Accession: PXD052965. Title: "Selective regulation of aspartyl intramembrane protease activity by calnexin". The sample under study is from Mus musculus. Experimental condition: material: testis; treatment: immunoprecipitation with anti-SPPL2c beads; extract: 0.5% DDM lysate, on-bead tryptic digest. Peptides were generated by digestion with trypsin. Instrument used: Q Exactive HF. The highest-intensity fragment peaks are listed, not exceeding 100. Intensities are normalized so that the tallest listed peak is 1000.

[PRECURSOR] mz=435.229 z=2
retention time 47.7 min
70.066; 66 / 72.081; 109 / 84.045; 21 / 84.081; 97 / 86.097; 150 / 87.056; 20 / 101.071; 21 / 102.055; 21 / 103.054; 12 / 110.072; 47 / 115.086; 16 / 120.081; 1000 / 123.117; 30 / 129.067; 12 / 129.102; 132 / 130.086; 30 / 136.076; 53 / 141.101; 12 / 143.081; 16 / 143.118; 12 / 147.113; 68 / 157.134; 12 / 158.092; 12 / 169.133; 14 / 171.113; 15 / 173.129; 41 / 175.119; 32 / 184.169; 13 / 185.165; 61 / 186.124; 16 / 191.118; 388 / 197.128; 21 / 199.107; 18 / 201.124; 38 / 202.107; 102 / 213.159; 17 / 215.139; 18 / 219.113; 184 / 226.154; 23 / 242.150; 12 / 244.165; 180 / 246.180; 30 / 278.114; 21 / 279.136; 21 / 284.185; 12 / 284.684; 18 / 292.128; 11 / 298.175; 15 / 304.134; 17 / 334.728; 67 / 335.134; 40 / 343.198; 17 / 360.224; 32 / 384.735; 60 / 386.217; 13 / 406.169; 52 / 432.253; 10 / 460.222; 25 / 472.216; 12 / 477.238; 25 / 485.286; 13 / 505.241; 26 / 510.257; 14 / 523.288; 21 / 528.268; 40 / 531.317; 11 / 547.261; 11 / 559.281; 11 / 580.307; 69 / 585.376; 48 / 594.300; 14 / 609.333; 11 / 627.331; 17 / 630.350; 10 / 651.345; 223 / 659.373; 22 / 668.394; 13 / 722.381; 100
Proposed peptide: FAAGYNVK, secure
Modified residues: none; Chemical formula: C41H60N10O11; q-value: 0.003
Ions assigned:
ion	m/z
imm(V)	72.081
imm(K-NH3)	84.081
imm(N)	87.056
internal AG-CO	101.071
internal AA-CO	115.086
imm(F)	120.081
internal AG	129.067
y1-H2O	129.102
y1-NH3	130.086
imm(Y)	136.076
internal AA	143.081
y1	147.113
a2	191.118
b2	219.113
y2	246.180
internal YN	278.114
internal AGY	292.128
internal GYN	335.134
y3-NH3	343.198
y3	360.224
internal AGYN	406.169
y4	523.288
y5	580.307
y6	651.345
y7	722.381